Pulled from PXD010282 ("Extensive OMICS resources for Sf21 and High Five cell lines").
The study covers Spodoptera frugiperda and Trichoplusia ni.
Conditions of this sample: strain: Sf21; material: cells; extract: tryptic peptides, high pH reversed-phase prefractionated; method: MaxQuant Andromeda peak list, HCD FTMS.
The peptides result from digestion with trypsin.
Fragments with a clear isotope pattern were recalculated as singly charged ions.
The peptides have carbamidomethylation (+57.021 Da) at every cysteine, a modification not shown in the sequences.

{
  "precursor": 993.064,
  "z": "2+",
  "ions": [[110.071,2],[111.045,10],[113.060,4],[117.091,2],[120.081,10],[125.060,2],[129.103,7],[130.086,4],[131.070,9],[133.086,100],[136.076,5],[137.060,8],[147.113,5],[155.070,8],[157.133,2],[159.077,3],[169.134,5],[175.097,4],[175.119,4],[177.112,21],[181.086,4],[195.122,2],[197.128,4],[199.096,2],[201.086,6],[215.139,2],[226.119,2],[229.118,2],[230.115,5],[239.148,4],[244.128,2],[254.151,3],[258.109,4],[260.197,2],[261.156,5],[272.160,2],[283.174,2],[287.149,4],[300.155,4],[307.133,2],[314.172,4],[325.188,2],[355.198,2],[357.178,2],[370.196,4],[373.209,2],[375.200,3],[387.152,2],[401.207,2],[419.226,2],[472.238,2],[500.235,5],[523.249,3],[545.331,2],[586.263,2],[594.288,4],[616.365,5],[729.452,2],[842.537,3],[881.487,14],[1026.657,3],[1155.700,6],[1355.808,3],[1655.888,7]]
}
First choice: TGLTQESIEALLLAADVLK (90%)
Elemental formula: C88H153N21O30 | Theoretical neutral mass: 1984.1092 Da | Explained intensity: 15% | Bonds covered: 12 of 18 | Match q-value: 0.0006 | Observed mass: 1984.113 Da | Stretches of unproven order: T1-G2, Q5-E6, S7-I8, A10-L11, A15-V17
Explained peaks:
y1-H2O	129.10
y1-NH3	130.09
y1	147.11
b2	159.08
b3-H2O	254.15
y2	260.20
b3	272.16
b4-H2O	355.20
b4	373.21
y5	545.33
y6	616.37
y7	729.45
y8	842.54
y10	1026.66
y11	1155.70
y13	1355.81